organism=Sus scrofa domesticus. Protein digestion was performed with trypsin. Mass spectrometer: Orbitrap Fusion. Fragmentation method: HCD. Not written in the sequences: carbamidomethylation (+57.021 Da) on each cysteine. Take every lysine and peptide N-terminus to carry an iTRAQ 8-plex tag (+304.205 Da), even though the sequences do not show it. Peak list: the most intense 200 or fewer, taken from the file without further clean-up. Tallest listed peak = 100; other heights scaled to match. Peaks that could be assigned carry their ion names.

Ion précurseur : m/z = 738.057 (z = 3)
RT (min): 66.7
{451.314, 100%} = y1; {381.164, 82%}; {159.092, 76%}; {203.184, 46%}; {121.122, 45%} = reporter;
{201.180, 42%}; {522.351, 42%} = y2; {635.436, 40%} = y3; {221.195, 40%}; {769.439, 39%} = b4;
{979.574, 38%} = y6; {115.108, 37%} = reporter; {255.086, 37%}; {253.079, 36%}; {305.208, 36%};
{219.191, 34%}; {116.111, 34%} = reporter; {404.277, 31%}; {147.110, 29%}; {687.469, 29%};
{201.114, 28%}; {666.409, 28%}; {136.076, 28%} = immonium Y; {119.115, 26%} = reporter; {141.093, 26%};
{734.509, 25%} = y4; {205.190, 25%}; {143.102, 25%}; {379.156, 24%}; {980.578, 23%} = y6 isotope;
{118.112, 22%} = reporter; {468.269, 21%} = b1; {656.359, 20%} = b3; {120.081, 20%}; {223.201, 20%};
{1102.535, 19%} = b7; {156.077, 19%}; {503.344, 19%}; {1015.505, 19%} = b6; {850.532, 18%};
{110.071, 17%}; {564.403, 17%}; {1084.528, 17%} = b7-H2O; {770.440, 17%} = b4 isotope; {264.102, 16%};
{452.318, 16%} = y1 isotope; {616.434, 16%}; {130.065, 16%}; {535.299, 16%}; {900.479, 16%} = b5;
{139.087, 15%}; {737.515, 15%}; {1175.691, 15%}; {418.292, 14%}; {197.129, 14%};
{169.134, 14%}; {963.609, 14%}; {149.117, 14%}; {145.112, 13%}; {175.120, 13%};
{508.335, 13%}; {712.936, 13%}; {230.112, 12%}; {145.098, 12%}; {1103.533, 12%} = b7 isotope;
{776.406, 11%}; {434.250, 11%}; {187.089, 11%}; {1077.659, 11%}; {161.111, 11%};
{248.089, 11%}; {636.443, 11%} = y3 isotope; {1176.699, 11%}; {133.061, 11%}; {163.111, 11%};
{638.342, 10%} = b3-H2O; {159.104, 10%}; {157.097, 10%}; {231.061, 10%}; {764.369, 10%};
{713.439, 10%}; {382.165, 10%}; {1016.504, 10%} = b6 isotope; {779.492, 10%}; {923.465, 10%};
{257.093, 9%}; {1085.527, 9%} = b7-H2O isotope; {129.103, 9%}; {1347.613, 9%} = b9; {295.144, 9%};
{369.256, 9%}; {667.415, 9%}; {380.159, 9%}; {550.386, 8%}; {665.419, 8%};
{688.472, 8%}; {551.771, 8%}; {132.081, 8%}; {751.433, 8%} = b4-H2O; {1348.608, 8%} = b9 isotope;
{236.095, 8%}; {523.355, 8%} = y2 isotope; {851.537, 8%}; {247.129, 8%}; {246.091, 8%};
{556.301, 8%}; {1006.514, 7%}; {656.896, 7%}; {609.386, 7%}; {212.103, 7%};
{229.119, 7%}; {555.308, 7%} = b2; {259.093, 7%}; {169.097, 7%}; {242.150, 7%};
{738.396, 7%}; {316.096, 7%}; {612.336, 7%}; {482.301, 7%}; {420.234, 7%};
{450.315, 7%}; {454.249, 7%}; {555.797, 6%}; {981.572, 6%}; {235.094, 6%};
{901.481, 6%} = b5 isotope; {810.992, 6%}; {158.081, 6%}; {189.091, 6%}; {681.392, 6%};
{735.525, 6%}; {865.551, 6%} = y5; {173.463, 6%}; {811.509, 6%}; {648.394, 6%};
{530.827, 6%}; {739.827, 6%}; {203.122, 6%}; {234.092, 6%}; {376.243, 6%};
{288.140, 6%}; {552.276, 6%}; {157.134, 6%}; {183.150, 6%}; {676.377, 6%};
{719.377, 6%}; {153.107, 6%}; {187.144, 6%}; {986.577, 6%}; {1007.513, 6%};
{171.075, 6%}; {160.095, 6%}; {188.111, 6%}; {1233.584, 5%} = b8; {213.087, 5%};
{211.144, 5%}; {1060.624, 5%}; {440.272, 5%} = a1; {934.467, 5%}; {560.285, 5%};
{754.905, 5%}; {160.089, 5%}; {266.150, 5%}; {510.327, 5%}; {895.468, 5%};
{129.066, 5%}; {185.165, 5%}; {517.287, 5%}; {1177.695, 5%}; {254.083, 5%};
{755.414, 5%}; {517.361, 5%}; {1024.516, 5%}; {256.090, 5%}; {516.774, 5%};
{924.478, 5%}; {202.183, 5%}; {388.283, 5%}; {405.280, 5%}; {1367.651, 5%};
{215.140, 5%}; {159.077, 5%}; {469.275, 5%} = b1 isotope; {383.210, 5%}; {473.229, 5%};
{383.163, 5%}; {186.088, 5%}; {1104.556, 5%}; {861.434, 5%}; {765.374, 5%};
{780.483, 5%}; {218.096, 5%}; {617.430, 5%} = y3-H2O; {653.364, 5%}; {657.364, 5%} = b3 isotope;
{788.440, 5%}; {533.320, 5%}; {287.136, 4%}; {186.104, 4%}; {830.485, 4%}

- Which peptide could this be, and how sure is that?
  YSTLMDSMNMVLAK
Est. probability: 99%
Competing matches: nothing close

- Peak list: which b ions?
  b1, b2, b3, b4, b5, b6, b7, b8 and b9.

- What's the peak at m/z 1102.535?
  The peak at m/z 1102.535 is the ion b7, which here means the first 7 residues (YSTLMDS), charge 1+.

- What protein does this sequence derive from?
  Nebulin isoform 3 (A0A481BBQ7), residues 1940 to 1953; number of other genes with the same peptide: 30.

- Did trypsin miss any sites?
  No missed cleavages.